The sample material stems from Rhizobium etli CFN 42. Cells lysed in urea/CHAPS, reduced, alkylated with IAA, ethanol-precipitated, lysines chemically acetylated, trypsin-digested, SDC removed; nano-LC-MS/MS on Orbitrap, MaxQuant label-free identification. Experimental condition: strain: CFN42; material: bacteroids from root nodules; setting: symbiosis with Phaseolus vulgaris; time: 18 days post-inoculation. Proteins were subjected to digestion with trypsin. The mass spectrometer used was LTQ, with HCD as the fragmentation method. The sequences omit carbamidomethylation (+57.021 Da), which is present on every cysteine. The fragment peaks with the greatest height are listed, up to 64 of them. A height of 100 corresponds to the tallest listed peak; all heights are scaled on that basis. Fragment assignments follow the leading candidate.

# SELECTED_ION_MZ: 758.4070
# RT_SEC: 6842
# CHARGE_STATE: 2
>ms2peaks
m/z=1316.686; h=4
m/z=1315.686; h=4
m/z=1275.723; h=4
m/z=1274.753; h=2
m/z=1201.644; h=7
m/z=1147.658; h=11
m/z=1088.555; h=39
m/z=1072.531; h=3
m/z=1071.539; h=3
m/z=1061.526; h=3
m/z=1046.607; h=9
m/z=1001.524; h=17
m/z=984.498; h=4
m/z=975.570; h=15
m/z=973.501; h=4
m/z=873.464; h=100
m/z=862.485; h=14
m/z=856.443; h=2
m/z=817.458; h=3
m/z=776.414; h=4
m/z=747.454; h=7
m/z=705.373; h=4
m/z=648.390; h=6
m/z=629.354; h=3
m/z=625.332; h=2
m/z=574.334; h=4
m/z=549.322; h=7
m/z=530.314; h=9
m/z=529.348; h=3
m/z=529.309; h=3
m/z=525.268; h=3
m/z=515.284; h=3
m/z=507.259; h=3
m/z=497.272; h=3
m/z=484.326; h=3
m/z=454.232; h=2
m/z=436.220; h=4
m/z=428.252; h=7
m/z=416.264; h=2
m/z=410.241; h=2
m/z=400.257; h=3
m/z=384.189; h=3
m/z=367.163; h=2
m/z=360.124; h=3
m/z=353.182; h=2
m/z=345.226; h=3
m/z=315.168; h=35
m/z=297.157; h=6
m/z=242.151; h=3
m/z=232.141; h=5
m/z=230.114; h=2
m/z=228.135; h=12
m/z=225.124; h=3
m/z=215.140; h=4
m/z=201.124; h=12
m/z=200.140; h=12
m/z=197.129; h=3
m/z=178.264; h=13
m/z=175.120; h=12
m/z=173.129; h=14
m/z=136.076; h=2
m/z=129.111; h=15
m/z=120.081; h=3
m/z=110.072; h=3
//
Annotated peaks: 173.129: a2, 175.120: y1, 200.140: int. IN-CO, 201.124: b2, 228.135: int. IN, 230.114: int. SAA, 242.151: int. AAV, 297.157: b3-H2O, 315.168: b3, 345.226: y3, 384.189: int. SQPA, 400.257: a4, 410.241: b4-H2O, 416.264: y4, 428.252: b4, 497.272: b5-H2O, 515.284: b5, 574.334: y6, 625.332: b6-H2O, 705.373: y7, 776.414: y8, 856.443: y9-NH3, 873.464: y9, 984.498: y10-NH3, 1001.524: y10, 1071.539: y11-NH3, 1088.555: y11, 1201.644: y12, 1315.686: y13, 1316.686: y13 M+1
Suggested sequence: SINLSQPAMSAAVAR - 50%; else SINLSQPAMSAAIGR - 40%